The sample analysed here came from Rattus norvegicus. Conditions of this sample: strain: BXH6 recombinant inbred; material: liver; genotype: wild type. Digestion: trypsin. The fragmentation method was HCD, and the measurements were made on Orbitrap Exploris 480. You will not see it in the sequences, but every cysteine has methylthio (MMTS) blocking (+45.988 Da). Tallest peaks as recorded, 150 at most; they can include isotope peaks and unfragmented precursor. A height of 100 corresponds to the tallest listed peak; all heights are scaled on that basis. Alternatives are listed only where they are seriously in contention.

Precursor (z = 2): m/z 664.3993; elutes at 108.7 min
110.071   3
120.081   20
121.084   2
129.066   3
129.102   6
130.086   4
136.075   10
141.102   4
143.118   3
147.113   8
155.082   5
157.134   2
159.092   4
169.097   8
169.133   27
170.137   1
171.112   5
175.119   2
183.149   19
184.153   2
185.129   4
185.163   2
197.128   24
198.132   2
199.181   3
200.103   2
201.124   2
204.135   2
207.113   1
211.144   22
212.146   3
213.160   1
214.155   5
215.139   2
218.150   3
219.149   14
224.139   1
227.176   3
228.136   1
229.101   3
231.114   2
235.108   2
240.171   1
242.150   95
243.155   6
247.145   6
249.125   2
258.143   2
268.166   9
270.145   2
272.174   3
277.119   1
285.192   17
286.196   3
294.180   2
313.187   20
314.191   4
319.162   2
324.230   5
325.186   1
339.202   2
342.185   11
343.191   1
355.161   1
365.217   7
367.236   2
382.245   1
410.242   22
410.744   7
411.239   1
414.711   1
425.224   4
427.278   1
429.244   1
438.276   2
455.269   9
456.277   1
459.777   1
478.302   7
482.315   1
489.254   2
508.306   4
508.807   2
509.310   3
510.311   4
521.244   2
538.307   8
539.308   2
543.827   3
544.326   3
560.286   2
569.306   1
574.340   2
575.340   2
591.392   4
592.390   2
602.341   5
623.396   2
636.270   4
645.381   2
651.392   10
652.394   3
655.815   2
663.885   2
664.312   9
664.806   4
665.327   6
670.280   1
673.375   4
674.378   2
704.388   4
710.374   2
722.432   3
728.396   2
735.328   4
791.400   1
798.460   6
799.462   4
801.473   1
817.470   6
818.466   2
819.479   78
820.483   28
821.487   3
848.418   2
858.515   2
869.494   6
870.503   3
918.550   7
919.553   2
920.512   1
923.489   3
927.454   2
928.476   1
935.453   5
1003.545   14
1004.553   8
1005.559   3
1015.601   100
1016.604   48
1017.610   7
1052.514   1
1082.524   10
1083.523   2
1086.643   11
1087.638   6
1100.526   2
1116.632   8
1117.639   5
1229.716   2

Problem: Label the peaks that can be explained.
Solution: 147.113 (y1 +K); 218.150 (y2 +A); 365.217 (y3 +F); 478.302 (y4 +I); 591.392 (y5 +I); 722.432 (y6 +M); 819.479 (y7 +P); 918.550 (y8 +V); 459.777 (y8²⁺); 1015.601 (y9 +P); 508.306 (y9²⁺); 1086.643 (y10 +A); 543.827 (y10²⁺); 129.066 (b2 +AG); 242.150 (b3 +L); 313.187 (b4 +A); 410.242 (b5 +P); 129.102 (y1-H2O); 130.086 (y1-NH3); 201.124 (y2-NH3); 224.139 (b3-H2O); 214.155 (a3); 285.192 (a4); 382.245 (a5); 141.102 (internal AP-CO); 143.118 (internal GL-CO); 157.134 (internal LA-CO); 169.097 (internal AP); 169.133 (internal PV-CO); 171.112 (internal GL); 185.129 (internal LA); 197.128 (internal PV); 199.181 (internal II-CO); 227.176 (internal II); 229.101 (internal PM); 268.166 (internal APV); 294.180 (internal PVP); 339.202 (internal GLAP); 342.185 (internal PMI); 425.224 (internal PVPM); 455.269 (internal PMII); 538.307 (internal PVPMI); 602.341 (internal PMIIF); 651.392 (internal PVPMII); 673.375 (internal PMIIFA); 120.081 (immonium F); 121.084 (immonium F M+1); 170.137 (internal PV-CO M+1); 198.132 (internal PV M+1); 243.155 (b3 M+1); 286.196 (a4 M+1); 314.191 (b4 M+1); 343.191 (internal PMI M+1); 508.807 (y9²⁺ M+1); 509.310 (y9²⁺ M+2); 539.308 (internal PVPMI M+1); 544.326 (y10²⁺ M+1); 592.390 (y5 M+1); 652.394 (internal PVPMII M+1); 674.378 (internal PMIIFA M+1); 820.483 (y7 M+1); 821.487 (y7 M+2); 919.553 (y8 M+1); 1016.604 (y9 M+1); 1017.610 (y9 M+2); 1087.638 (y10 M+1)

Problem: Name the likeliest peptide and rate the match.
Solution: AGLAPVPMIIFAK
Certainty: 99%
Alternative assignments: none

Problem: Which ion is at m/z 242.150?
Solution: m/z 242.150 is identified as b3, representing the first 3 residues (AGL), charge 1+.

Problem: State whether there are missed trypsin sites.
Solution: The peptide contains none.

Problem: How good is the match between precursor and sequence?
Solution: The computed m/z is 664.3940; the error is therefore +8.0 ppm.

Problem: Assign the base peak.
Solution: Ion y9 is the peak at m/z 1015.601: the last 9 residues (PVPMIIFAK), charge 1+.